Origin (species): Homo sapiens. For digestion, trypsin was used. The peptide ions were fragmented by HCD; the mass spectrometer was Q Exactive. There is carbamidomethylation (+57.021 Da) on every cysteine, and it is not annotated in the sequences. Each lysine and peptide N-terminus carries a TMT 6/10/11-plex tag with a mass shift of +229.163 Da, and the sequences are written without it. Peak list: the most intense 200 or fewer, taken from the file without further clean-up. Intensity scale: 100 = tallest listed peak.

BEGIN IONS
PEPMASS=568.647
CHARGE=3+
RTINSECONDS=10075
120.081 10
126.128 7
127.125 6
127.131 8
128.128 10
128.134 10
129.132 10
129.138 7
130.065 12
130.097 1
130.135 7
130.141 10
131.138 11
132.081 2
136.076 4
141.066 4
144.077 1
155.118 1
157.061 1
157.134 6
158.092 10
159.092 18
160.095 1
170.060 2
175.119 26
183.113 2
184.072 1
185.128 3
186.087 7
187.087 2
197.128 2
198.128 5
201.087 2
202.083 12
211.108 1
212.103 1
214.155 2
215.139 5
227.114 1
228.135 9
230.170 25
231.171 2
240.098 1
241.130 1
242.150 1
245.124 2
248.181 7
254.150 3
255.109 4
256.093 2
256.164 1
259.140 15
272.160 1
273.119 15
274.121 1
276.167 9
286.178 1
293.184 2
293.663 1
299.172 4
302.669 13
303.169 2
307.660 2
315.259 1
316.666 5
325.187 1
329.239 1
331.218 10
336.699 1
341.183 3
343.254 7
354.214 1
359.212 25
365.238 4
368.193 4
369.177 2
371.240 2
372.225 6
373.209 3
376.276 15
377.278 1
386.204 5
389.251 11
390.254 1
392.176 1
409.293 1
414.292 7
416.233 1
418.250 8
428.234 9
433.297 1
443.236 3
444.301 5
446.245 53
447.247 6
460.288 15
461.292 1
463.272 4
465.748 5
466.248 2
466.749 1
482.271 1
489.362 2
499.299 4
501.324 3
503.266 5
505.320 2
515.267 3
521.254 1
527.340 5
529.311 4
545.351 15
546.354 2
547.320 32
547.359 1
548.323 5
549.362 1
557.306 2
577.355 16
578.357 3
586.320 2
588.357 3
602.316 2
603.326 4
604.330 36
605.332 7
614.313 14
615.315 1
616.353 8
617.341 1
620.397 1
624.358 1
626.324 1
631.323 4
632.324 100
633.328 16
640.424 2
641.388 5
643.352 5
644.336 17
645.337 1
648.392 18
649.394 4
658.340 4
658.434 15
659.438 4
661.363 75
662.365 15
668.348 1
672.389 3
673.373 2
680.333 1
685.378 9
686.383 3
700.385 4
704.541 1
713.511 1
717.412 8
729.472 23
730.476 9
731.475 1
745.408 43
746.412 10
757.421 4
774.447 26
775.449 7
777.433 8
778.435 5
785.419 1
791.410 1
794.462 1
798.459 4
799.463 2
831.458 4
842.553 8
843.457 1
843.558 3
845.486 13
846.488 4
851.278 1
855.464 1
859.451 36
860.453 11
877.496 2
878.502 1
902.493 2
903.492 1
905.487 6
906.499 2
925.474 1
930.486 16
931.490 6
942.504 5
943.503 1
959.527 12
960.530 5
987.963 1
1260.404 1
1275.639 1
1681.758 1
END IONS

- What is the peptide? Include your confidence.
  ESWINALNSAITR (confidence 0.99)

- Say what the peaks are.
  632.324 = b3, 661.363 = y6, 446.245 = b2, 745.408 = b4, 859.451 = b5, 604.330 = a3, 547.320 = y5, 175.119 = y1, 774.447 = y7, 359.212 = b1, 230.170 = whole tag, 159.092 = Imm-W, 644.336 = y6-NH3, 633.328 = b3 M+1, 930.486 = b6, 273.119 = int NSA, 460.288 = y4, 662.365 = y6 M+1, 259.140 = y2-NH3, 614.313 = b3-H2O, 845.486 = y8, 959.527 = y9, 202.083 = int NS, 131.138 = reporter, 860.453 = b5 M+1, 389.251 = y3, 746.412 = b4 M+1, 158.092 = y1-NH3, 128.128 = reporter, 129.132 = reporter, 331.218 = a1, 128.134 = reporter, 130.141 = reporter, 276.167 = y2, 228.135 = int IN, 428.234 = b2-H2O, 418.250 = a2, 127.131 = reporter, 717.412 = a4, 775.449 = y7 M+1, 129.138 = reporter, 186.087 = int NA, 605.332 = a3 M+1, 126.128 = reporter, 130.135 = reporter, 157.134 = int AL-CO, 447.247 = b2 M+1, 931.490 = b6 M+1, 372.225 = y3-NH3, 127.125 = reporter, 215.139 = int IT, 960.530 = y9 M+1, 942.504 = y9-NH3, 643.352 = y6-H2O, 548.323 = y5 M+1, 386.204 = int ALNS, 255.109 = int NSA-H2O, 846.488 = y8 M+1, 757.421 = y7-NH3, 529.311 = y5-H2O, 831.458 = a5, 299.172 = int INA, 185.128 = int AL, 254.150 = int SAI-H2O, 373.209 = int SAIT, 371.240 = y3-H2O, 197.128 = int IT-H2O, 231.171 = whole tag M+1, 902.493 = a6, 160.095 = Imm-W M+1, 645.337 = y6-NH3 M+1, 272.160 = int SAI, 184.072 = int NS-H2O, 943.503 = y9-NH3 M+1, 390.254 = y3 M+1, 274.121 = int SW, 461.292 = y4 M+1, 903.492 = a6 M+1, 286.178 = int AIT, 615.315 = b3-H2O M+1